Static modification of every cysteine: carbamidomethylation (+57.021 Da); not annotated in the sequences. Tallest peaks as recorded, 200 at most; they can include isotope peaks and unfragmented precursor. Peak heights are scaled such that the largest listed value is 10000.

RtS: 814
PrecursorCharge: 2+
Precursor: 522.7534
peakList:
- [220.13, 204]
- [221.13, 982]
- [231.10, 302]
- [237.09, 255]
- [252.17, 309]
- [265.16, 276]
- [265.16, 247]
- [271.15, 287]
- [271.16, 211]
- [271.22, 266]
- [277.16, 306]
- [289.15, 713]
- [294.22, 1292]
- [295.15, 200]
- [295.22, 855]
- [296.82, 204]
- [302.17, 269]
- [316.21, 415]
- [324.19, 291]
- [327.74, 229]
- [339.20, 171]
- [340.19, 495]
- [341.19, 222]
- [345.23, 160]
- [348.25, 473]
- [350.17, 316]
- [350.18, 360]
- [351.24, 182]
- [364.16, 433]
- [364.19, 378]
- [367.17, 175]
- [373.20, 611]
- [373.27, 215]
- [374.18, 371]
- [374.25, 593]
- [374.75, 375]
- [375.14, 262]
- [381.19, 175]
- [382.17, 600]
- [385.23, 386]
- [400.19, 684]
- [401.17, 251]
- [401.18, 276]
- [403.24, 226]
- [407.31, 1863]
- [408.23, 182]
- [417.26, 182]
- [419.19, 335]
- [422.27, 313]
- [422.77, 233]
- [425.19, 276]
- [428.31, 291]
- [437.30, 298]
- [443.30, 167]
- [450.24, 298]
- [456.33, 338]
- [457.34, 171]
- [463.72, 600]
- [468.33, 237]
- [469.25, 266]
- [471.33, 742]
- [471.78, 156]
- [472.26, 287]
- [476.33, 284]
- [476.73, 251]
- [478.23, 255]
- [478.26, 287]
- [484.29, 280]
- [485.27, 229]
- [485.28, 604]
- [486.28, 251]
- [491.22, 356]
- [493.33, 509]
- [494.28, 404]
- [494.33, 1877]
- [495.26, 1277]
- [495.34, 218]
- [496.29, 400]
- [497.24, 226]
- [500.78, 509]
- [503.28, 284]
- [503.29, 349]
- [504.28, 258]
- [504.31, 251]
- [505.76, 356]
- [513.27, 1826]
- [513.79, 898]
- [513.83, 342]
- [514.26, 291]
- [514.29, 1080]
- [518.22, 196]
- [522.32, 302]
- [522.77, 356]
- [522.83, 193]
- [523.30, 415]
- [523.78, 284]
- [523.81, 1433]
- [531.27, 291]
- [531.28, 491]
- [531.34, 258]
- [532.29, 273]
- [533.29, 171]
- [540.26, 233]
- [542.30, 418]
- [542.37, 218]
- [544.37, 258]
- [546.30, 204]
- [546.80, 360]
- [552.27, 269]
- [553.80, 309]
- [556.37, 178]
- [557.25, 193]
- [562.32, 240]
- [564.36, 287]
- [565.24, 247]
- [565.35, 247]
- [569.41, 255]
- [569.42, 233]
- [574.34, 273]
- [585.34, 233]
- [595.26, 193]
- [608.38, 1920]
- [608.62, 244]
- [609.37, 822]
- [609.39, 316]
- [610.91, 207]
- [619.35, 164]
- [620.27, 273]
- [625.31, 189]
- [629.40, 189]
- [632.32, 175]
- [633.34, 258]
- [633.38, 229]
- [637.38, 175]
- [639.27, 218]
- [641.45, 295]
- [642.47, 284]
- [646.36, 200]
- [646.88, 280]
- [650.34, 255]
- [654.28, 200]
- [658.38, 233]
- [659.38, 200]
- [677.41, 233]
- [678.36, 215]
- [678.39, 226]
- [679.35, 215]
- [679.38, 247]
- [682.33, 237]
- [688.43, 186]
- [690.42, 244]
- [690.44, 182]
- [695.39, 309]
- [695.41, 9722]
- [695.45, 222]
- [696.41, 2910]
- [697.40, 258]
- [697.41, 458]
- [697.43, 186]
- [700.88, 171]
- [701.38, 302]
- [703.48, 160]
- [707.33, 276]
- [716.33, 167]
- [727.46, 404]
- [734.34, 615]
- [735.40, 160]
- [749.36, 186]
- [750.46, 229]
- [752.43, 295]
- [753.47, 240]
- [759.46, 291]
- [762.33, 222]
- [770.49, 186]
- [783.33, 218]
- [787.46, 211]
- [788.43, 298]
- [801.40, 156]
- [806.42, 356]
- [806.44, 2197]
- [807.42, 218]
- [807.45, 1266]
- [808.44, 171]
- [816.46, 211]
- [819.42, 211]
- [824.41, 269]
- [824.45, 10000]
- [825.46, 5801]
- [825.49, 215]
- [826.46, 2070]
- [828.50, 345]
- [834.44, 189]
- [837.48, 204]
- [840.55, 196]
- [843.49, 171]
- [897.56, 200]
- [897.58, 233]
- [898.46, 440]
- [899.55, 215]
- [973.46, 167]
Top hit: GYESNSLFK
Probability correct: 0.90
Chemical formula: C47H69N11O16 | Calculated monoisotopic mass: 1043.4924 Da | Mass error: -0.1 ppm | Intensity explained: 39% | Backbone bonds with an ion: 7 of 8 | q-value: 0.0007 | Specificity: one end was not made by the enzyme
Ion assignments:
294.22	y2
407.31	y3
494.33	y4
608.38	y5
695.41	y6
824.45	y7
221.13	b2
350.18	b3
437.30	b4
898.46	b8
806.44	y7-H2O
419.19	b4-H2O
620.27	b6-H2O
734.34	b7-NH3
513.79	p-H2O++
408.23	y3 isotope
735.40	b7-NH3 isotope
825.46	y7 isotope
899.55	b8 isotope

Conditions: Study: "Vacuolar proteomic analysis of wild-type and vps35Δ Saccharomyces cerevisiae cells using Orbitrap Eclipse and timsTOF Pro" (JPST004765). The sample derives from Saccharomyces cerevisiae. Sample conditions: strain: BY4741; material: isolated vacuoles; genotype: wild type; time: stationary phase. Digestion was done with trypsin. The fragment scans are low resolution (about ±0.5 m/z).